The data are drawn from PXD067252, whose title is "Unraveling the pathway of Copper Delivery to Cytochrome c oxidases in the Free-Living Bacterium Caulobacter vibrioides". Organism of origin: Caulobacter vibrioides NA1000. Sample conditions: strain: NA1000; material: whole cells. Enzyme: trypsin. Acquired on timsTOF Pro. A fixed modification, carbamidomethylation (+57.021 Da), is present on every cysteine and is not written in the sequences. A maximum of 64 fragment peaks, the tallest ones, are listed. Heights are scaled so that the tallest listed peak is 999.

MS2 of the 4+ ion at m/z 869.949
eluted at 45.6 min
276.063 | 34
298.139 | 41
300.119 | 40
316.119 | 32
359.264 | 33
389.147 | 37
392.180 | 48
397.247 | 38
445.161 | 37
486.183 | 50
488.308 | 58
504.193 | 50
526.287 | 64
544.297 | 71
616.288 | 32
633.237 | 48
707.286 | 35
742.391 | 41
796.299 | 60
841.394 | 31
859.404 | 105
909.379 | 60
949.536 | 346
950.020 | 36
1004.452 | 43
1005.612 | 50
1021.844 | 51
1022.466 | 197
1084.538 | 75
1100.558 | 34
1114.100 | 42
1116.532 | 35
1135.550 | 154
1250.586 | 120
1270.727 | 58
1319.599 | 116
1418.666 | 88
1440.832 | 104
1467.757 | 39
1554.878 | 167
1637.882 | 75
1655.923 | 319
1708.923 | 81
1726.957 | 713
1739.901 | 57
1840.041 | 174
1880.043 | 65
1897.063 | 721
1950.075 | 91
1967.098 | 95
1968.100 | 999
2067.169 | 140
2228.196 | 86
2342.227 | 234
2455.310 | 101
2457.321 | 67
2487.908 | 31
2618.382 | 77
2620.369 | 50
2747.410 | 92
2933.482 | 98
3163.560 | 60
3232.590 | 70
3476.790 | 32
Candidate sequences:
#1 LISTEGEEYLDCVAGIATNGLGHAHPALVEVLK, 99%
Modified residues: only the fixed ones; Theoretical neutral mass: 3475.7657 Da; Matched intensity: 74%; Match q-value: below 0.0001; From protein: Acetylornithine aminotransferase 2 (argD2, Q9A652)
Marked peaks: y3 (359.264), y4 (488.308), y9 (1005.612), y12 (1270.727), y14 (1440.832), y15 (1554.878), y16 (1655.923), y17 (1726.957), y18 (1840.041), y19 (1897.063), y20 (1968.100), y21 (2067.169), y22^2 (1114.100), y23 (2342.227), y24 (2455.310), y25 (2618.382), y26 (2747.410), y28 (2933.482), y30 (3163.560), b5 (544.297), b8 (859.404), b9 (1022.466), b10 (1135.550), b11 (1250.586), y19-17 (1880.043), y20-18 (1950.075), y31-18 (3232.590), b4-18 (397.247), b5-18 (526.287), b8-18 (841.394), b9-18 (1004.452), parent (3476.790), internal DC (276.063), internal LDC (389.147), internal YLD (392.180)